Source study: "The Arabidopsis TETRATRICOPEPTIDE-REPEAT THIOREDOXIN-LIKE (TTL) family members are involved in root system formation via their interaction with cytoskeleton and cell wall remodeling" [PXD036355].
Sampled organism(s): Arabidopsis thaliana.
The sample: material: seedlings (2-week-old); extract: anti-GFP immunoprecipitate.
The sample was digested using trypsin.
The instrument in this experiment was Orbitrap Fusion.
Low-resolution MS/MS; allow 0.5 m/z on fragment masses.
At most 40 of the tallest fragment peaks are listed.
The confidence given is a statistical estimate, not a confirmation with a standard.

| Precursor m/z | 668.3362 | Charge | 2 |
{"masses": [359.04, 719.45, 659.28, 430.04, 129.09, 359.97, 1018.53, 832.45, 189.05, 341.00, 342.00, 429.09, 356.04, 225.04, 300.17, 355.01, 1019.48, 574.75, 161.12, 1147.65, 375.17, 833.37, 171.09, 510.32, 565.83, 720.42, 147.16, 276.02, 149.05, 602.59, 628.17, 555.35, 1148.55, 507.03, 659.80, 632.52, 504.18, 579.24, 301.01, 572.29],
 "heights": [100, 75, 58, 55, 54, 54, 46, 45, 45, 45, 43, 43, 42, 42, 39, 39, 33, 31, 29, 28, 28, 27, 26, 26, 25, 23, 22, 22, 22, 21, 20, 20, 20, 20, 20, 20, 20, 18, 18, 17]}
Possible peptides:
  TSEGEISEKVEK	99%
Molecular formula: C55H94N14O24 | Error: +1.0 ppm | Matched intensity: 50% | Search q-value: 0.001 | Neutral mass: 1334.658 Da | Specificity: one end was not made by the enzyme | Order taken from the database: T1-S2, G4-E5, K9-V10
Explained peaks: y6 at 719.45; prec-18^2+ at 659.28; y1-18 at 129.09; y9 at 1018.53; y7 at 832.45; b2 at 189.05; b3-18 at 300.17; y9 iso1 at 1019.48; y10^2+ at 574.75; a2 at 161.12; y10 at 1147.65; b4 or y3 at 375.17; b8 at 833.37; b2-18 at 171.09; y6 iso1 at 720.42; y1 at 147.16; y2 at 276.02; y10 iso1 at 1148.55; y5 at 632.52; b5 at 504.18